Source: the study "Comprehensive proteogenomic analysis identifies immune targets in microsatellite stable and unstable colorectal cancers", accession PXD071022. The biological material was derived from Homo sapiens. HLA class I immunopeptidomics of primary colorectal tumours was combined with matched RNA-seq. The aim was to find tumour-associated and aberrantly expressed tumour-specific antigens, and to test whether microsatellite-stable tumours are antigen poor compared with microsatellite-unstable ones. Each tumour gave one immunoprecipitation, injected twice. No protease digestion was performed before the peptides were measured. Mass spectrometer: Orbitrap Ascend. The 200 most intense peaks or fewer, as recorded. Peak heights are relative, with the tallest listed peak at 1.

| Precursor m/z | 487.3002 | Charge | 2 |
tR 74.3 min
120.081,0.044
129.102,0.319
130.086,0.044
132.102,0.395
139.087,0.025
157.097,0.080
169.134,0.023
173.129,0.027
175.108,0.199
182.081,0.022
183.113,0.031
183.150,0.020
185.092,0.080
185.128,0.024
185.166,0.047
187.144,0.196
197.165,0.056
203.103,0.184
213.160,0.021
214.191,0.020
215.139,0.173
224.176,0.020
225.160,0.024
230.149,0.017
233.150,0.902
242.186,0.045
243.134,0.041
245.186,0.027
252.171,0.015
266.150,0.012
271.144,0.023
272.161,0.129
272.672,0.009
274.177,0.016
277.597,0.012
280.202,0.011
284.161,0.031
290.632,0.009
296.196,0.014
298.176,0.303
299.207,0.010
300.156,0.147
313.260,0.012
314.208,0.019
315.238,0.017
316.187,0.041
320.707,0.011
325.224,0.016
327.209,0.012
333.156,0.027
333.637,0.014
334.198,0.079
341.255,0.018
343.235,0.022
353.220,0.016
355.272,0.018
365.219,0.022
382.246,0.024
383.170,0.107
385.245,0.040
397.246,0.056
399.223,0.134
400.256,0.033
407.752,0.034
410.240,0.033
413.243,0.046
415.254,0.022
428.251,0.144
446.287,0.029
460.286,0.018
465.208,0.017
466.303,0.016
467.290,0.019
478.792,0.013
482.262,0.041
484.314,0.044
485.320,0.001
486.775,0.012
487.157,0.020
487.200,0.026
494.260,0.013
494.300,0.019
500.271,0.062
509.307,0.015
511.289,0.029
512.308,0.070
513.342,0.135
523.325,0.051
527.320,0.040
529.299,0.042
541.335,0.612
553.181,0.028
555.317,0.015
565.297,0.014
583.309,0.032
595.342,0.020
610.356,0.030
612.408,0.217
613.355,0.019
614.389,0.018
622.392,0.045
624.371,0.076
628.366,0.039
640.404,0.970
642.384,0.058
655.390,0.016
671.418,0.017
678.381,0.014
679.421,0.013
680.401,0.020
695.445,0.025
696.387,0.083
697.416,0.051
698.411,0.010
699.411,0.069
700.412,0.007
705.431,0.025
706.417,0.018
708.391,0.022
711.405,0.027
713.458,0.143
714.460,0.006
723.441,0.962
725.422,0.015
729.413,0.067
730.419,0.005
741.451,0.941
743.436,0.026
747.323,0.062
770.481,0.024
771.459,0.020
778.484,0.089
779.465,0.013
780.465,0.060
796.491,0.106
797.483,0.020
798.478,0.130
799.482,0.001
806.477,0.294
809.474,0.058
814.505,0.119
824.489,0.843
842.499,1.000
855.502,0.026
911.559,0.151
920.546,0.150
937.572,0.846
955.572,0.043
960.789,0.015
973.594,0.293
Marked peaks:
132.102: y1 +I
233.150: y2 +T
334.198: y3 +T
242.186: b2 +KL
299.207: b3 +G
428.251: b4 +E
541.335: b5 +I
640.404: b6 +V
320.707: b6^2
741.451: b7 +T
842.499: b8 +T
215.139: y2-H2O
316.187: y3-H2O
415.254: y4-H2O
224.176: b2-H2O
225.160: b2-NH3
410.240: b4-H2O
523.325: b5-H2O
622.392: b6-H2O
723.441: b7-H2O
824.489: b8-H2O
413.243: b8-NH3^2
214.191: a2
400.256: a4
513.342: a5
612.408: a6
713.458: a7
814.505: a8
478.792: prec-NH3^2
973.594: prec
185.092: int(TT-H2O)
185.166: int(IV-CO)
203.103: int(TT)
213.160: int(IV)
243.134: int(EI)
296.196: int(IVT-H2O)
300.156: int(LGE)
314.208: int(IVT)
399.223: int(GEIV)
714.460: a7 iso1
Candidate sequences:
#1 KLGEIVTTI (0.99)
Modified residues: none; Chemical formula: C44H80N10O14; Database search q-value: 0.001; Neutral mass: 972.586 Da; Order not fixed by the main ion series: K1-L2
Probably co-isolated: KILEDVVGV, 2+, precursor 486.29. Ions: y2 175.108, y3 274.177, b3 355.272, b4 484.314, b6 698.411, b7 797.483